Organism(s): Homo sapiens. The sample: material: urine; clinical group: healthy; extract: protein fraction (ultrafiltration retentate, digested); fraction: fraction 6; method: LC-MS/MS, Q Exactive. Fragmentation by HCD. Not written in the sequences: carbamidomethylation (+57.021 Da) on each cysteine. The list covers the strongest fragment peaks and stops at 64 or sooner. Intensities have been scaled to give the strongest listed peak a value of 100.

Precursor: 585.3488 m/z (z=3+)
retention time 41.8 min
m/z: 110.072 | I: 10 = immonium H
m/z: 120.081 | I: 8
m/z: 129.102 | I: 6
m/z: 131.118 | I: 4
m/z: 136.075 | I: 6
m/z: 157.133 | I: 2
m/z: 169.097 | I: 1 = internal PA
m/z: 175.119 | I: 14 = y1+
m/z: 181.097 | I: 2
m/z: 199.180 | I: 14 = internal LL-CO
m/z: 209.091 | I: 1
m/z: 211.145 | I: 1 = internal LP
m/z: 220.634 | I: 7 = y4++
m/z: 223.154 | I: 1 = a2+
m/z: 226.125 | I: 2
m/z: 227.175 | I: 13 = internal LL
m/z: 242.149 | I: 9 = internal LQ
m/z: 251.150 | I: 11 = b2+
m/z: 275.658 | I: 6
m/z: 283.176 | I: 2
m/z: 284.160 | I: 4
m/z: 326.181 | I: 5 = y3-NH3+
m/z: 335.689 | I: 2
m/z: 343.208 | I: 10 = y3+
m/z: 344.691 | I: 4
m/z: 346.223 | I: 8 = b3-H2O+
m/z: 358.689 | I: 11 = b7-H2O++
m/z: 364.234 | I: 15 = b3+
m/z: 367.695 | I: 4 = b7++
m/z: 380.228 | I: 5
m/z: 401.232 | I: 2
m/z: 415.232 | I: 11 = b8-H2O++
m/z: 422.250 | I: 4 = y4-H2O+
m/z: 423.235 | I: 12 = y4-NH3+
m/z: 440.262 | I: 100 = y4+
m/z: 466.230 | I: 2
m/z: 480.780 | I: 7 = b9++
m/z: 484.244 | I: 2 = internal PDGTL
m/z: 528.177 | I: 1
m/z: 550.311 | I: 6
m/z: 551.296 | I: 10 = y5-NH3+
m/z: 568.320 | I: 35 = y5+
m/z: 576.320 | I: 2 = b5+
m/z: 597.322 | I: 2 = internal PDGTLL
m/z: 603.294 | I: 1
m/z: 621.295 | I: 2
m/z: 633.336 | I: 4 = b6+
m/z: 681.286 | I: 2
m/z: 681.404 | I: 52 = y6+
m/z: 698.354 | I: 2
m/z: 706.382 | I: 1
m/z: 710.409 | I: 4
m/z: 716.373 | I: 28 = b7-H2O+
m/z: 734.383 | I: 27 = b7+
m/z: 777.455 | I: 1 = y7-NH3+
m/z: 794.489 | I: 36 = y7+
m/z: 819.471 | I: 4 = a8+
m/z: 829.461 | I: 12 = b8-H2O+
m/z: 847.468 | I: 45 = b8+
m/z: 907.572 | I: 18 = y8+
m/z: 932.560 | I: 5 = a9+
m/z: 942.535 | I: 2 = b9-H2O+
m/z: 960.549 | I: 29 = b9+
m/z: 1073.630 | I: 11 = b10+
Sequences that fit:
1. HLLPDGTLLLLQPPAR (0.99)
PTMs: none
Calculated mass: 1753.0250 Da
Precursor mass error: -0.3 ppm
Explained intensity: 89%
From protein: Roundabout homolog 4 (ROBO4, Q8WZ75)
Taxon: Homo sapiens
Neutral mass: 1753.025 Da
Residues the ladder does not order: H1-L2, P4-D5, P14-A15